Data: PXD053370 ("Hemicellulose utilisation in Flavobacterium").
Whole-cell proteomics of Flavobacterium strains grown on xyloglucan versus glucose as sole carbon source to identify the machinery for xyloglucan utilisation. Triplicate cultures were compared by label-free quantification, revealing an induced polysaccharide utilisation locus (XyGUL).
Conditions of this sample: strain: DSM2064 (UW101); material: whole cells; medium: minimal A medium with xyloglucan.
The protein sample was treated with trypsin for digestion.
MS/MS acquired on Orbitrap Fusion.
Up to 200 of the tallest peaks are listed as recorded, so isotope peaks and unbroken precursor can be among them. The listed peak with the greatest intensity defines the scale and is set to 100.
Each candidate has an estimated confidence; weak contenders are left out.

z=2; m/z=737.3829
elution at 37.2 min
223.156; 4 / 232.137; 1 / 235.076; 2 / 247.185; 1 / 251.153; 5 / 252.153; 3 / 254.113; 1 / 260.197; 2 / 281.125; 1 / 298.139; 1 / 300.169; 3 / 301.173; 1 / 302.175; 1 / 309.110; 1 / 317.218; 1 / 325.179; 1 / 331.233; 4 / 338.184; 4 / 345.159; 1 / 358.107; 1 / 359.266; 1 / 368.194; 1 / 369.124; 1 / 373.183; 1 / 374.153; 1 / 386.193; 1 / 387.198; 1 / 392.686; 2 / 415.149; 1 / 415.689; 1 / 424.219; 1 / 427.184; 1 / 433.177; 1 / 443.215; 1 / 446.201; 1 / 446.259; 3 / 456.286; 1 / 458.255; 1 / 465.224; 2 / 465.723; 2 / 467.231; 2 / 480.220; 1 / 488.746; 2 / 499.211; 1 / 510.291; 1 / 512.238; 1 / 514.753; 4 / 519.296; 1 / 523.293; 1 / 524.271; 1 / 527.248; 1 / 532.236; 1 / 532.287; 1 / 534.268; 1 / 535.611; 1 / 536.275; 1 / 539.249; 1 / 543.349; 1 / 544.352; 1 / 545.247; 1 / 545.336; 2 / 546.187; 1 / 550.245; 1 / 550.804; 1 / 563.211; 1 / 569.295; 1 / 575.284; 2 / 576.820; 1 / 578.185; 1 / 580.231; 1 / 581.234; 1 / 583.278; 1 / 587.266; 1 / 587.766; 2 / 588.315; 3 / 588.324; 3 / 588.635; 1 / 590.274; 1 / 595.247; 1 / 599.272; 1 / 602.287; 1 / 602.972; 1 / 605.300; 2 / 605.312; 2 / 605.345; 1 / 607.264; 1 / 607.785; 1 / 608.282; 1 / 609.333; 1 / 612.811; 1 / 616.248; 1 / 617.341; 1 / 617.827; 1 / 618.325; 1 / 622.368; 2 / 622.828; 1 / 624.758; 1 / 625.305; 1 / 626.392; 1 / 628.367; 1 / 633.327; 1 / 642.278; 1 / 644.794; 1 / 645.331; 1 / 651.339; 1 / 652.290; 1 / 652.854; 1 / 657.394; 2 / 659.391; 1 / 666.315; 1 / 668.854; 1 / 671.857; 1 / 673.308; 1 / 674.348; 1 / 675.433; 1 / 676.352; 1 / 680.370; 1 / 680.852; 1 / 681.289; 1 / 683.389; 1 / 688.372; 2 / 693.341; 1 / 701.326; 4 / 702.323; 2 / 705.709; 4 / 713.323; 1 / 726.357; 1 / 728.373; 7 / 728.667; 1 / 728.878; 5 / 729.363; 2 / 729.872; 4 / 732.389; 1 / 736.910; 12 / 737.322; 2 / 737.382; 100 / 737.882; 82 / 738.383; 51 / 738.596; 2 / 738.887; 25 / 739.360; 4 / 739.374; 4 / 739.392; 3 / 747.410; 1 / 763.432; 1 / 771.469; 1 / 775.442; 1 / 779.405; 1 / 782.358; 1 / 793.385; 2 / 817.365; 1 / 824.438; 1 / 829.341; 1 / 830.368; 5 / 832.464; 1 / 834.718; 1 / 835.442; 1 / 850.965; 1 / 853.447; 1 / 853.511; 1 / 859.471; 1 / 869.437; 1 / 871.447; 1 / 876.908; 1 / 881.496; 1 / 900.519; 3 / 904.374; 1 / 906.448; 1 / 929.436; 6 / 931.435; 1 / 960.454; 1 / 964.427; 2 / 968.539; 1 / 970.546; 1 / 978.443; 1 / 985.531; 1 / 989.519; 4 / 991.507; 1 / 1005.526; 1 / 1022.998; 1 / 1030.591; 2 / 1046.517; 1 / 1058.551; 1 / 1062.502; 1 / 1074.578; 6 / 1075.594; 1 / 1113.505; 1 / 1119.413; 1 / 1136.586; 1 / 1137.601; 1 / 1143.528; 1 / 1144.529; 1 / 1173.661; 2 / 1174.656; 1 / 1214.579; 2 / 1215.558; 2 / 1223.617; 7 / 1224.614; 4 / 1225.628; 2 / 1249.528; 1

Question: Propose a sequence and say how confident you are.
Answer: HLSFTDEVVDAIK (prob. 99%)

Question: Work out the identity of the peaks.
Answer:
| m/z | ion |
|---|---|
| 223.156 | a2 |
| 251.153 | b2 |
| 260.197 | y2 |
| 331.233 | y3 |
| 338.184 | b3 |
| 415.689 | b7^2 |
| 443.215 | internal DEVV |
| 446.259 | y4 |
| 465.224 | b8^2 |
| 467.231 | b4-H2O |
| 514.753 | b9^2 |
| 545.336 | y5 |
| 607.785 | b11^2 |
| 608.282 | b11^2+i |
| 626.392 | y6-H2O |
| 668.854 | y12^2 |
| 701.326 | b6 |
| 728.373 | precursor-H2O^2 |
| 728.878 | precursor-H2O^2+i |
| 737.382 | precursor^2 |
| 737.882 | precursor^2+i |
| 738.383 | precursor^2+2i |
| 738.887 | precursor^2+3i |
| 830.368 | b7 |
| 871.447 | y8-NH3 |
| 929.436 | b8 |
| 989.519 | y9 |
| 1136.586 | y10 |
| 1143.528 | b10 |
| 1214.579 | b11 |
| 1223.617 | y11 |
| 1224.614 | y11+i |
| 1225.628 | y11+2i |

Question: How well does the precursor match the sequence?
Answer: Error in ppm: +0.1 (calculated m/z 737.3828).

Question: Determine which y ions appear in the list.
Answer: y2, y3, y4, y5, y9, y10, y11 and y12.

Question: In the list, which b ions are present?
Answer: b2, b3, b6, b7, b8, b9, b10 and b11.